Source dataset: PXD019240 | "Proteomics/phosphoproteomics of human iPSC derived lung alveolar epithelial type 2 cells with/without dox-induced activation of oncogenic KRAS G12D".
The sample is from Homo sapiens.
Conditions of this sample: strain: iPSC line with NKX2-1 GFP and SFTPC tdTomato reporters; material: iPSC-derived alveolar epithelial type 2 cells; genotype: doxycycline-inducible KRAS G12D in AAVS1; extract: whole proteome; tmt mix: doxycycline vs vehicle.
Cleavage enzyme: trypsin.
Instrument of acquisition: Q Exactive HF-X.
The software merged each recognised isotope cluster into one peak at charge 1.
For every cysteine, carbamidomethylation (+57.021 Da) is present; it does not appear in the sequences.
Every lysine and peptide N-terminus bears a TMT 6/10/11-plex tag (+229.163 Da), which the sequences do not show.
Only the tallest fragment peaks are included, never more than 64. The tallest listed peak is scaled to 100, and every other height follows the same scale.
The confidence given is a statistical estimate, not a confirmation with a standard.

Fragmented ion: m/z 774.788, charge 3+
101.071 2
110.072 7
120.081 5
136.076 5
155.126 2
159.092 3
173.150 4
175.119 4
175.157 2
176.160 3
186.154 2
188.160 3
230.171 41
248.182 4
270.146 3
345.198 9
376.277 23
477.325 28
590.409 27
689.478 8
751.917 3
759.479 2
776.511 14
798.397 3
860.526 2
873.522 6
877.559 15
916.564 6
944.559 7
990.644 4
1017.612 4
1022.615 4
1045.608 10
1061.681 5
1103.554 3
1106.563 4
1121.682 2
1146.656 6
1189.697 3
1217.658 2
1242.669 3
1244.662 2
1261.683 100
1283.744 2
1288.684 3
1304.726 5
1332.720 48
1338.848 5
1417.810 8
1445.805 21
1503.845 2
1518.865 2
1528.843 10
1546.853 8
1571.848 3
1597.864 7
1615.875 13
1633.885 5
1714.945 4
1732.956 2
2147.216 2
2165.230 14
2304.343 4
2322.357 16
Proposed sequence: DGKNATTDALTSVLTK
Assignment confidence: 99%
Elemental formula: C92[13C]12H179N22[15N]3O33 | Calculated mass: 2321.3411 Da | Matched intensity: 80% | Cleavages seen: 14 of 15 | From protein: Ankyrin-3 (ANK3, Q12955) | Location: 4145-4160 | Neutral mass: 2321.342 Da
Explained peaks: tag ion = 230.171; b1 = 345.198; y1 = 376.277; y2 = 477.325; y3 = 590.409; y4 = 689.478; b3 = 759.479; y5 = 776.511; y6-NH3 = 860.526; b4 = 873.522; y6 = 877.559; a5 = 916.564; b5 = 944.559; y7 = 990.644; a6 = 1017.612; b6 = 1045.608; y8 = 1061.681; b7 = 1146.656; b8-NH3 = 1244.662; b8 = 1261.683; a9 = 1304.726; b9 = 1332.720; a10 = 1417.810; b10 = 1445.805; a11 = 1518.865; b11-H2O = 1528.843; b11 = 1546.853; b12-H2O = 1615.875; b12 = 1633.885; b13-H2O = 1714.945; b13 = 1732.956; precursor = 2322.357